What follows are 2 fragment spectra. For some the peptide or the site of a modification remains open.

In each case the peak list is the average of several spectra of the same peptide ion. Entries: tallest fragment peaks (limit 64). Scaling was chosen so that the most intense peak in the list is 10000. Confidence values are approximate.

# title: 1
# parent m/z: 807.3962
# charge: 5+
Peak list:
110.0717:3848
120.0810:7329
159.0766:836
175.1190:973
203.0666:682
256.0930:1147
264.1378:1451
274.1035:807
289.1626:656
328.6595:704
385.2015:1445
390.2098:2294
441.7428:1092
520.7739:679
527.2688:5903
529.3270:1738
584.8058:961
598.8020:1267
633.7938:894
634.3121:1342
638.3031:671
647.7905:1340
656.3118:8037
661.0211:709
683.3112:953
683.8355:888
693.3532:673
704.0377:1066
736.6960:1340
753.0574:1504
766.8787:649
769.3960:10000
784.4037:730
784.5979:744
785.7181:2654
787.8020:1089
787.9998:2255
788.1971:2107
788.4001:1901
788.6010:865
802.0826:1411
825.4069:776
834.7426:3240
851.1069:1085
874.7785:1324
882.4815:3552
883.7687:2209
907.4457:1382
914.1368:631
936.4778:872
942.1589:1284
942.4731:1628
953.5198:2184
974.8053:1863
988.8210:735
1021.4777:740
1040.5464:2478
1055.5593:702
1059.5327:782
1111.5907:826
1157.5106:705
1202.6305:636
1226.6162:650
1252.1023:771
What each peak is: y1 (175.1190), y2 (289.1626), y3 (390.2098), y4 (527.2688), y4^2+ (264.1378), y5 (656.3118), y5^2+ (328.6595), y6 (769.3960), y6^2+ (385.2015), y7 (882.4815), y7^2+ (441.7428), y8 (953.5198), y9 (1040.5464), y9^2+ (520.7739), y10 (1111.5907), y11 (1226.6162), b3 (529.3270), b8 (1157.5106), b9^2+ (647.7905), b10^2+ (683.3112), b17^3+ (736.6960), b18^3+ (785.7181), b19^3+ (834.7426), b20^3+ (883.7687), b21^3+ (907.4457), b23^3+ (974.8053), y5-H2O (638.3031), b8-H3PO4 (1059.5327), b9-H3PO4^2+ (598.8020), b17-H3PO4^2+ (1055.5593), b19-H3PO4^2+ (1202.6305), parent-H3PO4^5+ (787.8020), internal AS (159.0766), internal DS (203.0666), internal ASD-H2O (256.0930), internal ASD (274.1035), immonium H (110.0717), immonium F (120.0810), parent-H3PO4^5+ M+1 (787.9998), parent-H3PO4^5+ M+2 (788.1971), parent-H3PO4^5+ M+3 (788.4001)
ID: [iTRAQ4plex]-RLDSS[Phospho]TC[Carbamidomethyl]LHAVGDK[iTRAQ4plex]AVEFFFASDASAIIEHTNR - 45%; else [iTRAQ4plex]-RLDS[Phospho]STC[Carbamidomethyl]LHAVGDK[iTRAQ4plex]AVEFFFASDASAIIEHTNR - 40%; else [iTRAQ4plex]-RLDSST[Phospho]C[Carbamidomethyl]LHAVGDK[iTRAQ4plex]AVEFFFASDASAIIEHTNR - 10%
The site of the modification is ambiguous.

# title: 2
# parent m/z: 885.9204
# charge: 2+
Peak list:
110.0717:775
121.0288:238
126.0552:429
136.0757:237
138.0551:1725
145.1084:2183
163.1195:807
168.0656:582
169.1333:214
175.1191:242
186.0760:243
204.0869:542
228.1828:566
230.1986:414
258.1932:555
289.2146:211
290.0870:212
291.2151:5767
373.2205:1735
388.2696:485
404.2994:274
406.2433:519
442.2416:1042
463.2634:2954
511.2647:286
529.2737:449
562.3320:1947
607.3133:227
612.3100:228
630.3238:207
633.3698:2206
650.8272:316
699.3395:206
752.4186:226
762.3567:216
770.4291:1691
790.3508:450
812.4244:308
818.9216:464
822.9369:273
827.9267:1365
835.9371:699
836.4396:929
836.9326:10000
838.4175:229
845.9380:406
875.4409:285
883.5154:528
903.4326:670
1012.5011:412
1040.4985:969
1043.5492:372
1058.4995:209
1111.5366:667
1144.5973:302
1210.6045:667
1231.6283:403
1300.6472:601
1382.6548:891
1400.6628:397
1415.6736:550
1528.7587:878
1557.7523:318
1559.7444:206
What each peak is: y1 (291.2151), y2 (406.2433), y3 (463.2634), y4 (562.3320), y5 (633.3698), y6 (770.4291), y7 (883.5154), y8 (1043.5492), y9 (1144.5973), b1 (258.1932), b2 (373.2205), y6-H2O (752.4186), y10-H3PO4^2+ (607.3133), y11-H3PO4 (1300.6472), y11-H3PO4^2+ (650.8272), y12-H3PO4 (1415.6736), b3-H2O (442.2416), b4-H3PO4 (529.2737), b5-H3PO4 (630.3238), b6-H3PO4 (790.3508), b7-H3PO4 (903.4326), b8-H3PO4 (1040.4985), b9-H3PO4 (1111.5366), b10-H3PO4 (1210.6045), b12-H3PO4 (1382.6548), a1 (230.1986), parent-H3PO4^2+ (836.9326), immonium H (110.0717), intact tag (145.1084)
ID: [iTRAQ4plex]-LDSS[Phospho]TC[Carbamidomethyl]LHAVGDK[iTRAQ4plex] - 50%; else [iTRAQ4plex]-LDS[Phospho]STC[Carbamidomethyl]LHAVGDK[iTRAQ4plex] - 45%
The site of the modification is ambiguous.

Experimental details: organism=Mus musculus. Fragmentation technique: HCD.